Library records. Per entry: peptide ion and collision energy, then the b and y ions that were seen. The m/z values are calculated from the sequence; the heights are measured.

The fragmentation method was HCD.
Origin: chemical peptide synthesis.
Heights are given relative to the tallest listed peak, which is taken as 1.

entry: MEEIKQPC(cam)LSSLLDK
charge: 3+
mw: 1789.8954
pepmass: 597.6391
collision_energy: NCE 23
mz,I(rel),assignment
147.113,0.02,y1
261.090,0.51,b2
262.140,0.03,y2
331.690,0.01,y6²⁺
375.224,0.02,y3
380.189,0.01,b6²⁺
388.232,0.01,y7²⁺
390.133,0.15,b3
428.715,0.01,b7²⁺
468.247,0.01,y8²⁺
488.308,0.01,y4
503.217,0.04,b4
508.731,0.05,b8²⁺
516.773,0.17,y9²⁺
565.273,0.03,b9²⁺
575.340,0.04,y5
580.803,0.02,y10²⁺
608.789,0.01,b10²⁺
631.312,0.01,b5
644.850,0.30,y11²⁺
652.305,0.01,b11²⁺
662.372,0.13,y6
701.392,0.29,y12²⁺
708.847,0.01,b12²⁺
759.371,0.05,b6
765.913,1.00,y13²⁺
775.456,0.07,y7
822.902,0.01,b14²⁺
830.435,0.50,y14²⁺
935.487,0.01,y8
1016.454,0.01,b8
1032.539,0.09,y9
1129.538,0.01,b9
1160.598,0.02,y10
1288.693,0.01,y11

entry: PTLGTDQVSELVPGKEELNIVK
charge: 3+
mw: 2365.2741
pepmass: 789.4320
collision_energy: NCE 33
mz,I(rel),assignment
147.113,0.38,y1
199.108,0.37,b2
246.181,0.16,y2
312.192,0.08,b3
359.265,0.05,y3
470.261,0.07,b5
473.308,0.06,y4
563.827,0.69,y10²⁺
585.288,0.11,b6
613.361,0.06,y11²⁺
713.346,0.18,b7
715.435,0.09,y6
777.940,0.08,y14²⁺
812.415,0.18,b8
844.477,0.09,y7
1028.490,0.35,b10
1126.647,1.00,y10
1141.573,0.14,b11
1225.715,0.14,y11
1554.874,0.09,y14

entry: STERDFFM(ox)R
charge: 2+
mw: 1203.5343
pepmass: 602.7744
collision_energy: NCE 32
mz,I(rel),assignment
175.119,1.00,y1
189.087,0.16,b2
444.213,0.14,y6²⁺
469.223,0.07,y3
474.231,0.09,b4
589.258,0.57,b5
616.291,0.15,y4
731.318,0.11,y5
736.326,0.22,b6
883.394,0.46,b7

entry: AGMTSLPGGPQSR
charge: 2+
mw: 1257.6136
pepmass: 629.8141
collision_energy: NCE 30
mz,I(rel),assignment
175.119,0.01,y1
260.106,0.02,b3
262.151,0.01,y2
349.683,0.05,y7²⁺
361.154,0.03,b4
406.225,0.01,y8²⁺
448.186,0.03,b5
487.262,0.01,y4
544.284,0.03,y5
561.270,0.02,b6
601.305,0.04,y6
698.358,1.00,y7
811.442,0.09,y8
898.474,0.11,y9
999.522,0.05,y10

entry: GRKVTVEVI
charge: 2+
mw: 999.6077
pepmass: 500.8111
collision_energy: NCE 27
mz,I(rel),assignment
132.102,0.14,y1
214.130,0.02,b2
231.170,0.26,y2
271.674,0.01,b5²⁺
321.208,0.06,b6²⁺
360.213,0.02,y3
385.730,0.39,b7²⁺
435.264,1.00,b8²⁺
441.293,0.05,b4
542.341,0.05,b5
641.409,0.22,b6
770.452,0.64,b7
869.520,0.19,b8

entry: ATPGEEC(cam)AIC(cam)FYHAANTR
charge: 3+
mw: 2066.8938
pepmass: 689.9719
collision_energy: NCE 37
mz,I(rel),assignment
173.092,0.15,b2
175.119,0.24,y1
276.167,0.04,y2
335.175,0.23,y6²⁺
390.210,0.12,y3
416.707,0.08,y7²⁺
461.247,0.39,y4
532.284,0.97,y5
570.256,0.30,y9²⁺
626.798,0.11,y10²⁺
662.317,0.11,y11²⁺
669.343,0.87,y6
742.332,0.17,y12²⁺
806.853,0.04,y13²⁺
832.406,0.56,y7
871.375,0.04,y14²⁺
899.885,0.10,y15²⁺
948.412,0.05,y16²⁺
979.474,0.50,y8
1139.505,1.00,y9
1252.589,0.37,y10
1323.626,0.20,y11
1483.657,0.05,y12

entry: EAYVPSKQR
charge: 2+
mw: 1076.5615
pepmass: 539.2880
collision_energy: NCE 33
mz,I(rel),assignment
175.119,0.02,y1
201.087,0.14,b2
303.178,0.01,y2
308.182,0.12,y5²⁺
357.716,0.03,y6²⁺
364.150,0.19,b3
431.272,0.01,y3
439.248,0.01,y7²⁺
463.219,0.01,b4
474.767,0.01,y8²⁺
518.305,0.05,y4
615.357,1.00,y5
714.426,0.12,y6
877.489,0.08,y7
948.526,0.01,y8

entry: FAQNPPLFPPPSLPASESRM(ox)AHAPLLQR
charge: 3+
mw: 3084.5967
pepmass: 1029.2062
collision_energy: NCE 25
mz,I(rel),assignment
175.119,0.03,y1
347.171,0.07,b3
461.214,0.15,b4
558.267,0.06,b5
648.354,0.02,y11²⁺
768.404,0.04,b7
840.436,0.04,y15²⁺
915.472,0.20,b8
989.020,0.03,y18²⁺
1017.526,0.02,b19²⁺
1037.547,0.08,y19²⁺
1086.073,1.00,y20²⁺
1159.607,0.14,y21²⁺
1216.149,0.02,y22²⁺
1264.676,0.20,y23²⁺
1313.202,0.16,y24²⁺
1370.224,0.02,y25²⁺

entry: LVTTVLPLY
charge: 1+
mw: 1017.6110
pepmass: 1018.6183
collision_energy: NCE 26
mz,I(rel),assignment
182.081,0.01,y1
213.160,0.04,b2
295.165,0.05,y2
314.207,0.09,b3
392.218,0.92,y3
415.255,0.35,b4
505.302,0.72,y4
514.324,1.00,b5
604.370,0.02,y5
627.408,0.69,b6
705.418,0.02,y6
724.460,0.09,b7
806.466,0.03,y7
837.544,0.07,b8